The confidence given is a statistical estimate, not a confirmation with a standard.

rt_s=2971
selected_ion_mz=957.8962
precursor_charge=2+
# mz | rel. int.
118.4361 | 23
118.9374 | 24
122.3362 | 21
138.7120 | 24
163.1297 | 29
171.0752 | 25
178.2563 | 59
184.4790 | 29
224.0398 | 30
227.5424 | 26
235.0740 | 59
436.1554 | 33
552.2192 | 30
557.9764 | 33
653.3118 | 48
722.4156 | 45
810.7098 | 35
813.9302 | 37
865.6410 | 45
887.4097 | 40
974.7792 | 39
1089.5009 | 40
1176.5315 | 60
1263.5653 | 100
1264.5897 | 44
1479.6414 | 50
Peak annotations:
- 653.3118: y7
- 887.4097: y9 +SF
- 1089.5009: y11 +TT
- 1176.5315: y12 +S
- 1263.5653: y13 +S
- 1479.6414: y15 +SE
- 235.0740: b2 +SM(ox)
- 171.0752: b2-CH4SO
Peptide: SM(ox)NSSESSTTSFSSGSTSK (confidence 90%)
Chemical formula: C73H119N21O37S
Mass error: -0.9 ppm
Share of listed intensity explained: 41%
Bond coverage: 7 of 18
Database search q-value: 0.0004
Observed mass: 1913.778 Da
Residues whose order the peaks leave open: S1-M2, N3-S4, S5-E6, S11-F12, S13-K19

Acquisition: Conditions of this sample: organism: Saccharomyces cerevisiae. Digestion enzyme: trypsin. Precursor fragmentation: HCD.